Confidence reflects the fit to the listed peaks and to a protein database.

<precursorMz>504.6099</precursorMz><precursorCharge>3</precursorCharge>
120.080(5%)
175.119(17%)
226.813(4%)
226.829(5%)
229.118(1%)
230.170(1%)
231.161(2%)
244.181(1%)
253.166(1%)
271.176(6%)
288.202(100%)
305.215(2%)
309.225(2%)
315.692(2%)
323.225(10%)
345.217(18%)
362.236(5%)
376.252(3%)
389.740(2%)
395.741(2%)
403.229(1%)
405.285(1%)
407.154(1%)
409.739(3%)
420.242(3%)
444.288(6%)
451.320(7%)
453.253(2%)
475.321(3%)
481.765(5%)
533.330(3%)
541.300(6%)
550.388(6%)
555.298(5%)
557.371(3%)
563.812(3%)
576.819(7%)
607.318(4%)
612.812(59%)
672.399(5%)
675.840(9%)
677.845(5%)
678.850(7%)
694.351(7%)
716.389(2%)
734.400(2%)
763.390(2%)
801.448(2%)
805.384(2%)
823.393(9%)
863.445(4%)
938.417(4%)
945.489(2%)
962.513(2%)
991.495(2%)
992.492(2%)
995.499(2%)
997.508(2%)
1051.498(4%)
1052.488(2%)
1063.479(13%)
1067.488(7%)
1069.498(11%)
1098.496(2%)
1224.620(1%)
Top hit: [TMTpro]-RIDESGFDIR [secure, 99%]
Molecular formula: C59[13C]7H107N17[15N]2O21; Error: +0.9 ppm; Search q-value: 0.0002
Matched peaks: 175.119 (y_1 +R) | 288.202 (y_2 +I) | 403.229 (y_3 +D) | 607.318 (y_5 +GF) | 694.351 (y_6 +S) | 823.393 (y_7 +E) | 938.417 (y_8 +D) | 1051.498 (y_9 +I) | 231.161 (b_1++ +[TMTpro]-R) | 345.217 (b_3++ +ID) | 409.739 (b_4++ +E) | 453.253 (b_5++ +S) | 962.513 (b_6 +G) | 481.765 (b_6++) | 555.298 (b_7++ +F) | 1224.620 (b_8 +D) | 612.812 (b_8++) | 271.176 (y_2-NH3) | 805.384 (y_7-H2O) | 557.371 (b_2-NH3) | 672.399 (b_3-NH3) | 801.448 (b_4-NH3) | 945.489 (b_6-NH3) | 229.118 (ID internal) | 407.154 (SGFD internal) | 120.080 (Imm-F) | 305.215 (tag ion)

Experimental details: Digested with trypsin. Instrument: Orbitrap Fusion Lumos.